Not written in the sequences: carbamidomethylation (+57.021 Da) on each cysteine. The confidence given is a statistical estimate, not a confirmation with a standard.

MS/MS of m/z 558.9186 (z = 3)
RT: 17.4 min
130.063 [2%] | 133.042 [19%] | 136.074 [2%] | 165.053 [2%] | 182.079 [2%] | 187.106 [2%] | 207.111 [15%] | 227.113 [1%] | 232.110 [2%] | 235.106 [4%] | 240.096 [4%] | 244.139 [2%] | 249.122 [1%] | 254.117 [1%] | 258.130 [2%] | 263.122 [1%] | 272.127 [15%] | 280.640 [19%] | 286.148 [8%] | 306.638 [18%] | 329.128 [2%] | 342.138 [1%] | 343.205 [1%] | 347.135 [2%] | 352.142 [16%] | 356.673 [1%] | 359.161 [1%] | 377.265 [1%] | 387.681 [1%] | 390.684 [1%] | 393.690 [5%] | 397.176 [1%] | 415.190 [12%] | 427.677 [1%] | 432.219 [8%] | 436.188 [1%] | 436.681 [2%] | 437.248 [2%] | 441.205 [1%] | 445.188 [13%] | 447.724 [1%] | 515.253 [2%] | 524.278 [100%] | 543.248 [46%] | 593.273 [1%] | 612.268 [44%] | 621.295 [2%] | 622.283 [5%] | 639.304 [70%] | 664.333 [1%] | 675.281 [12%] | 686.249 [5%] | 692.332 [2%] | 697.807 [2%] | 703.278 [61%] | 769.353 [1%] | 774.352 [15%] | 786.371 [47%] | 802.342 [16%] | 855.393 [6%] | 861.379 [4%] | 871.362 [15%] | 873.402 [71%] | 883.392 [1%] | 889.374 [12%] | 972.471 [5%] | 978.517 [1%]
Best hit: REEQCVSFN[Deamidated]SRVY - 99%
Modifications: deamidation on N9
Formula: C70H107N21O25S
Precursor mass error: -7.6 ppm
Cleavages seen: 11 of 12
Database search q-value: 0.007
Organism: Mus musculus
Measured neutral mass: 1673.734 Da
Identified fragments:
- immonium C(cam), 133.04
- immonium Y, 136.07
- y1, 182.08
- int(VS), 187.11
- int(SF-CO), 207.11
- int(SF), 235.11
- int(SR), 244.14
- b4-H2O(2+), 263.12
- b4(2+), 272.13
- b2, 286.15
- int(SRV), 343.21
- int(CVS), 347.14
- b5(2+), 352.14
- y6(2+), 393.69
- b3-H2O, 397.18
- b3, 415.19
- b7-H2O(2+), 436.19
- b7-NH3(2+), 436.68
- y3, 437.25
- b7(2+), 445.19
- a4, 515.25
- y4, 524.28
- b4, 543.25
- y5-H2O, 621.30
- y5-NH3, 622.28
- y5, 639.30
- a5, 675.28
- b5-NH3, 686.25
- b11(2+), 697.81
- b5, 703.28
- a6, 774.35
- y6, 786.37
- b6, 802.34
- y7-H2O, 855.39
- a7, 861.38
- b7-H2O, 871.36
- y7, 873.40
- b7, 889.37
- y8, 972.47

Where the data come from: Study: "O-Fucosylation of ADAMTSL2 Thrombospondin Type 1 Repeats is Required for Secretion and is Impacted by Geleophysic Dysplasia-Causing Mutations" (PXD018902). organism=Mus musculus. Sample details: strain: HEK293T (expression host); material: purified recombinant ADAMTSL2-Myc-6xHis protein. For digestion, chymotrypsin was used. Acquisition: HCD on Q Exactive.